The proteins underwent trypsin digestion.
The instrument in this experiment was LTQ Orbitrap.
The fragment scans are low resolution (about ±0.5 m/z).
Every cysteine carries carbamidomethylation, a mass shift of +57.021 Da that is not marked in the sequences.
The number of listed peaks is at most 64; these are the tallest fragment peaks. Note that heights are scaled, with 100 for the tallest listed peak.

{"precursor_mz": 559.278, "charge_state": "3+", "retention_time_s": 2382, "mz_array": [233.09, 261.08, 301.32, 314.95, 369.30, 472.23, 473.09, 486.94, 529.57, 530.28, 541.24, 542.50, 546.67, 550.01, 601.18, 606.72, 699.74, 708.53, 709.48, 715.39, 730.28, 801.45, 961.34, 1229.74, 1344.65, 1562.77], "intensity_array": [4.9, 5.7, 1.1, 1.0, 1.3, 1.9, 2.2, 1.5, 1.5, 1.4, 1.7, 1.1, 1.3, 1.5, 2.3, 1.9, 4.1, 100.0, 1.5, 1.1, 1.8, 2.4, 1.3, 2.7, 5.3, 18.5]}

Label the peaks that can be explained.
601.18 y5
715.39 y6
1229.74 y10
1344.65 y11
708.53 y12^2+
1562.77 y13
261.08 b2
233.09 a2

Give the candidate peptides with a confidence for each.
{"LFADQEEKNPVEEK": 0.99}

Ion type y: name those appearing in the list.
y5, y6, y10, y11, y12 and y13.

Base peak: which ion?
The ion observed at m/z 708.53 is y12^2+. It represents the last 12 residues (ADQEEKNPVEEK), charge 2+.

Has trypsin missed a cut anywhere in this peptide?
1, C-terminal to K8.